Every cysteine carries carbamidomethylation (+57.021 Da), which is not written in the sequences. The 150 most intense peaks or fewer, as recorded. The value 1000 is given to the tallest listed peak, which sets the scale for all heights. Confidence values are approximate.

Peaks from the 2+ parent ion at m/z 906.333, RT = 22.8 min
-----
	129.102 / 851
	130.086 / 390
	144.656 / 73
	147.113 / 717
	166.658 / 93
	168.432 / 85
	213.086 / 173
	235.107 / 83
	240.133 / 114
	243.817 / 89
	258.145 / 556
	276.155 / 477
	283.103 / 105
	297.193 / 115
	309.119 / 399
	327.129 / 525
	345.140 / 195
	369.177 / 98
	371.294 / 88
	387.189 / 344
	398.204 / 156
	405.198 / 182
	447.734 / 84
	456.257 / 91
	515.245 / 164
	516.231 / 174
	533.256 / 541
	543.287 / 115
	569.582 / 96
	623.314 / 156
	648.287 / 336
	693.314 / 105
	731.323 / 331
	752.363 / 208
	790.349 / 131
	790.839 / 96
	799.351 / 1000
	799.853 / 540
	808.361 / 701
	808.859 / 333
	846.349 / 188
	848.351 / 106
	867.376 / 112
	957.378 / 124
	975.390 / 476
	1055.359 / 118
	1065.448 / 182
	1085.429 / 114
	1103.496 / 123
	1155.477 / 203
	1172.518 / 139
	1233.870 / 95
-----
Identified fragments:
mz,ion
129.102,y1-H2O
147.113,y1
258.145,y2-H2O
533.256,y4
327.129,b3-H2O
276.155,y2
975.390,y8-H3PO4
130.086,y1-NH3
387.189,y3-H2O
648.287,y5
731.323,y6-H3PO4
345.140,b3
846.349,y7-H3PO4
405.198,y3
516.231,y4-NH3
213.086,b2-H2O
515.245,y4-H2O
1055.359,y8-H2O
Possible identities:
1. ETNVS[Phospho]KEDT[Phospho]DQEEK 98%
Elemental formula: C65H108N18O38P2
Calculated mass: 1810.6547 Da
Matched intensity: 51%
Cleavages seen: 6 of 13
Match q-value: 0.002
Taxon: Mus musculus
Observed mass: 1810.651 Da
Residues the ladder does not order: E1-N3, V4-T9

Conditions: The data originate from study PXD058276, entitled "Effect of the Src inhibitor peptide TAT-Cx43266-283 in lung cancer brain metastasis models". Sample source (organism): Mus musculus. Sample conditions: extract: phosphopeptides (titanium dioxide enrichment). Proteolysis: trypsin. These spectra were measured on Q Exactive.